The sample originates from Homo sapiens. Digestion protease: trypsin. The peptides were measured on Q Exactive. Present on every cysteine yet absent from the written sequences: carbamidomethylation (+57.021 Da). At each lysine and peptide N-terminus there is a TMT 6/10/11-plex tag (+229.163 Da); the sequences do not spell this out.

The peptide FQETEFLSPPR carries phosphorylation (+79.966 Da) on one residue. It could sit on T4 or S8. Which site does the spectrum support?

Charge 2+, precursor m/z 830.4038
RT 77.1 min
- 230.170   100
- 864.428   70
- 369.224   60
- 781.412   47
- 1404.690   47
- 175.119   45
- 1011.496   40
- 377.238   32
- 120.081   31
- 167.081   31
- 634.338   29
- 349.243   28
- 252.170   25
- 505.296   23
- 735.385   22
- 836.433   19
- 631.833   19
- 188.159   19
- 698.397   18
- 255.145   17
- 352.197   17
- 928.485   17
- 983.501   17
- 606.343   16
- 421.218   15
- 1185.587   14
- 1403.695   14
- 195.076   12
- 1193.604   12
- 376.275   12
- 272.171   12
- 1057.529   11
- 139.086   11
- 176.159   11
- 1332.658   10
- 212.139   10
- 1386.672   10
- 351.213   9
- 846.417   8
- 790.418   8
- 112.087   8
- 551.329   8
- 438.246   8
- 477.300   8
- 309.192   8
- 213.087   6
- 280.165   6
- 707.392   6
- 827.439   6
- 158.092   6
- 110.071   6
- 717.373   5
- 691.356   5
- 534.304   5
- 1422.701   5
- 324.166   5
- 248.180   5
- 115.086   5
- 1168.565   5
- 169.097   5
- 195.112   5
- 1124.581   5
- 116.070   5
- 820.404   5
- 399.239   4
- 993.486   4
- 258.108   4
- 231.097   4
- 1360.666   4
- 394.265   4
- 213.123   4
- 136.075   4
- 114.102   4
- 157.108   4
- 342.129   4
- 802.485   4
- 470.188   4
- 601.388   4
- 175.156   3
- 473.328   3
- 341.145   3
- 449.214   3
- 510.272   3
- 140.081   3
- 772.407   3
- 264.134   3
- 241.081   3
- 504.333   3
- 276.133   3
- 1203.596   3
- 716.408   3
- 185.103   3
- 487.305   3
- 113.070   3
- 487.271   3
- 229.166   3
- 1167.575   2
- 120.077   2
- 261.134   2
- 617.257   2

The modification is on S8: FQETEFLS(+79.97)PPR. Ion evidence (b4 at 735.385, b5 at 864.428 and b6 at 1011.496) fits S8, not T4.

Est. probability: 0.99
Identified fragments: whole tag = 230.170, b5 = 864.428, y3 = 369.224, prec-H3PO4^2 = 781.412, y1 = 175.119, b6 = 1011.496, b1 = 377.238, immonium F = 120.081, b3 = 634.338, a1 = 349.243, b2 = 505.296, b4 = 735.385, a5 = 836.433, y6-H3PO4 = 698.397, y2-NH3 = 255.145, y3-NH3 = 352.197, y8-H3PO4 = 928.485, a6 = 983.501, a3 = 606.343, y10-H3PO4 = 1185.587, b8-H3PO4 = 1193.604, y2 = 272.171, y9-H3PO4 = 1057.529, y3-H2O = 351.213, b5-H2O = 846.417, immonium R-NH3 = 112.087, y5-H3PO4 = 551.329, y4-H3PO4 = 438.246, a2 = 477.300, internal ET-H2O = 213.087, a4 = 707.392, y7-H3PO4 = 827.439, y1-NH3 = 158.092, b4-H2O = 717.373, internal PP = 195.112, b7 = 1124.581, b6-H2O = 993.486, internal QE = 258.108, internal ET = 231.097, y1-H2O = 157.108